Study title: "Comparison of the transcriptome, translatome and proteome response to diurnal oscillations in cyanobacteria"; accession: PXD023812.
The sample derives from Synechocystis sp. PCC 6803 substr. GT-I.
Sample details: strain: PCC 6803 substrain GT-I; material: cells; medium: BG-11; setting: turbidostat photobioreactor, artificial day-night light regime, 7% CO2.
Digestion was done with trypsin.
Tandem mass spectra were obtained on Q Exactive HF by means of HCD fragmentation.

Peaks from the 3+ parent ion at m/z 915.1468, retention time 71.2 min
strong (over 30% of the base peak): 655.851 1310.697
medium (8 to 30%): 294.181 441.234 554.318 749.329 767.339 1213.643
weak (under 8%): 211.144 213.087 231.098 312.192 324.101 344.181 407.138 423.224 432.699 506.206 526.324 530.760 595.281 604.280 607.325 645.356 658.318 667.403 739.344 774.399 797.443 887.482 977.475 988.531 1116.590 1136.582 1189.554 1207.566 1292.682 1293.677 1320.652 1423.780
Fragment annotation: 645.356 y(5); 774.399 y(6); 887.482 y(7); 988.531 y(8); 1116.590 y(9); 1213.643 y(10); 607.325 y(10)++; 1310.697 y(11); 655.851 y(11)++; 1423.780 y(12); 324.101 b(2); 767.339 b(7); 977.475 b(9); 1207.566 b(11); 1320.652 b(12); 1292.682 y(11)-H2O; 1293.677 y(11)-NH3; 407.138 b(3)-H2O; 506.206 b(4)-H2O; 749.329 b(7)-H2O; 1189.554 b(11)-H2O; 739.344 a(7); 211.144 int PI; 213.087 int TE-H2O; 231.098 int TE; 294.181 int PIT-H2O; 312.192 int PIT; 344.181 int ITE; 441.234 int PITE; 554.318 int PITEL; 667.403 int PITELI
Peptide: YC(+57.02)TVSGVPITELIPPQTIEELVER (confidence 99%)
Molecular formula: C122H199N29O40S
Theoretical neutral mass: 2742.4150 Da
Organism: Synechocystis sp.